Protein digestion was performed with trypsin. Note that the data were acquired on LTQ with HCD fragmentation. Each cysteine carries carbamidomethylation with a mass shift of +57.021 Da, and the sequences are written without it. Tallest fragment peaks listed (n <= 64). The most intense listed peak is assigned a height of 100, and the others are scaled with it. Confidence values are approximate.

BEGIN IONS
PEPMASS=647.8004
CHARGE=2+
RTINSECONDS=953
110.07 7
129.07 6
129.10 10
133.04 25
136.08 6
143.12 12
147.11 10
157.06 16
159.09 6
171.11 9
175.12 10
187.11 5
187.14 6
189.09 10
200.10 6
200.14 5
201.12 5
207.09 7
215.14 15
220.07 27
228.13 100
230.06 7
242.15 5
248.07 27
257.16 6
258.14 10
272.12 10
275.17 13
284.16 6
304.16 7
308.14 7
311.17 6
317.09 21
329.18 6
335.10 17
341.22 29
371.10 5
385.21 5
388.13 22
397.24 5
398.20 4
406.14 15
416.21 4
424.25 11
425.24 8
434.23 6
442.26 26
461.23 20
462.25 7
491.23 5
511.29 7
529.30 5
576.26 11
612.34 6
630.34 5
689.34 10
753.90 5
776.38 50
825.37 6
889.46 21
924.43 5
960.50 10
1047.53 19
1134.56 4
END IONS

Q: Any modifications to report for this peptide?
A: No modifications to list.

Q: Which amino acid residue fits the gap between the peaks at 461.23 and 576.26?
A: The gap amounts to 115.03; the matching residue is aspartate (D) at residue mass 115.03.

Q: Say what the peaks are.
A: y1 (147.11); y2 (275.17); y4 (461.23); y5 (576.26); y6 (689.34); y7 (776.38); y8 (889.46); y9 (960.50); y10 (1047.53); y11 (1134.56); b2 (248.07); b3 (335.10); b4 (406.14); y1-H2O (129.10); y2-H2O (257.16); y2-NH3 (258.14); b2-H2O (230.06); b3-H2O (317.09); b4-H2O (388.13); a1 (133.04); a2 (220.07); int. IS (201.12)

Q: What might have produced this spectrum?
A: CSSAISLDGEQK 99%

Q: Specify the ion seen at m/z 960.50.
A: The ion observed at m/z 960.50 is y9. It represents the last 9 residues (AISLDGEQK), charge 1+.

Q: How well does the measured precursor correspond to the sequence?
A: The computed m/z is 647.8008; the error is therefore -0.6 ppm.

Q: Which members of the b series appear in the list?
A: b2, b3 and b4.